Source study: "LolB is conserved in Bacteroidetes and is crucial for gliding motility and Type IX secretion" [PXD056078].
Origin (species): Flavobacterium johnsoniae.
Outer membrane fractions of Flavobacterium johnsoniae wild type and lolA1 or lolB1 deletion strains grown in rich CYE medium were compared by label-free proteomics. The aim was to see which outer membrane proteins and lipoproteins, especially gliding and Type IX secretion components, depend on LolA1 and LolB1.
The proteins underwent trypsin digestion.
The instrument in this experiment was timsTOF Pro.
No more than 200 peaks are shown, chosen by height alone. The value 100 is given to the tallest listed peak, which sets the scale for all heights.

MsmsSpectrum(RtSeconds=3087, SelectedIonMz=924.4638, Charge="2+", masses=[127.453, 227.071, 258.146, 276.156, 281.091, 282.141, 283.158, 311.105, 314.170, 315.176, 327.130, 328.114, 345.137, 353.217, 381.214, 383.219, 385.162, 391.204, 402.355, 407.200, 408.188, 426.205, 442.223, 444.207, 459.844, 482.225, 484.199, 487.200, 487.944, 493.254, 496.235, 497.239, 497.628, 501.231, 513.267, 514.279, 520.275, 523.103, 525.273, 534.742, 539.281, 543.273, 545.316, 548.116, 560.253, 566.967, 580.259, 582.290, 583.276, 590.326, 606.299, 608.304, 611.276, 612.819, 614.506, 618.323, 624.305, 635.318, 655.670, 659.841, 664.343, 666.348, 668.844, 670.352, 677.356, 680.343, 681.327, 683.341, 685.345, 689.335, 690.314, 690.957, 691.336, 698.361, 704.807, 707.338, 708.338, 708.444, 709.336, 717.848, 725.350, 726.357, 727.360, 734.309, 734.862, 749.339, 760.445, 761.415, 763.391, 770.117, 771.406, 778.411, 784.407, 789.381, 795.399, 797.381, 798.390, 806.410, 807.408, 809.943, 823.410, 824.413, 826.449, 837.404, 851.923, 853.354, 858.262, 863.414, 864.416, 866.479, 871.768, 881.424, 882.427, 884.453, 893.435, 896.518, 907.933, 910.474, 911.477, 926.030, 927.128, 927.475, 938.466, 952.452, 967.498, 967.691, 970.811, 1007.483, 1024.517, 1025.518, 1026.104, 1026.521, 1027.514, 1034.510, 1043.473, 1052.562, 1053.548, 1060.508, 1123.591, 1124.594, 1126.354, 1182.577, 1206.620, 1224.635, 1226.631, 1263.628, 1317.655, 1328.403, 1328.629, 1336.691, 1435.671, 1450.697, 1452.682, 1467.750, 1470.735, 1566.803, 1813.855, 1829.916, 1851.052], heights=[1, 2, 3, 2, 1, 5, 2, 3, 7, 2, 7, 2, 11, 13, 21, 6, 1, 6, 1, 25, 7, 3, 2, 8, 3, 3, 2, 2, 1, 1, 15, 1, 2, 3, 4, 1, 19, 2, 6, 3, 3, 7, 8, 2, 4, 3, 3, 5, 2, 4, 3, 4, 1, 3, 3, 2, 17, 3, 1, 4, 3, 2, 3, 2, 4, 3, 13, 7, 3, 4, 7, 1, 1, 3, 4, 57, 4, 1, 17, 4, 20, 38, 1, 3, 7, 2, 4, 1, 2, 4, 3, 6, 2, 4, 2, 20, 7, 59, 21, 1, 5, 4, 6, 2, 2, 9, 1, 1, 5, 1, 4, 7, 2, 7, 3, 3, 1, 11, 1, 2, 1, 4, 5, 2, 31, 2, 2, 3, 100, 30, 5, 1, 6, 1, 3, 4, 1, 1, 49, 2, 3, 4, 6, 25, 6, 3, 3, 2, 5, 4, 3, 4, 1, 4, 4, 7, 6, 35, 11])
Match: [-17.0265]-QAVVDQTVGGINYLMEK
Chance of being right: 0.99
Elemental formula: C81H130N20O27S | Calculated monoisotopic mass: 1846.9135 Da | Precursor error: -0.2 ppm | Intensity explained: 58% | Backbone bonds with an ion: 13 of 16 | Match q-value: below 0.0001 | Species: Flavobacterium johnsoniae
Matched peaks:
| m/z | ion |
|---|---|
| 276.16 | y2 |
| 407.20 | y3 |
| 520.28 | y4 |
| 683.34 | y5 |
| 797.38 | y6 |
| 910.47 | y7 |
| 967.50 | y8 |
| 1024.52 | y9 |
| 1123.59 | y10 |
| 1224.64 | y11 |
| 612.82 | y11++ |
| 1566.80 | y14 |
| 282.14 | b3 |
| 381.21 | b4 |
| 496.24 | b5 |
| 624.31 | b6 |
| 725.35 | b7 |
| 881.42 | b9 |
| 938.47 | b10 |
| 1328.63 | b13 |
| 258.15 | y2-H2O |
| 893.44 | y7-NH3 |
| 1007.48 | y9-NH3 |
| 1206.62 | y11-H2O |
| 1450.70 | y13-NH3 |
| 606.30 | b6-H2O |
| 707.34 | b7-H2O |
| 806.41 | b8-H2O |
| 863.41 | b9-H2O |
| 864.42 | b9-NH3 |
| 1034.51 | b11-NH3 |
| 353.22 | a4 |
| 314.17 | VVD internal |
| 444.21 | VDQT internal |
| 315.18 | VVD internal 13C |
| 497.24 | b5 13C |
| 708.34 | b7-H2O 13C |
| 798.39 | y6 13C |
| 807.41 | b8-H2O 13C |
| 882.43 | b9 13C |
| 911.48 | y7 13C |
| 1025.52 | y9 13C |
| 1026.52 | y9 13C2 |
| 1124.59 | y10 13C |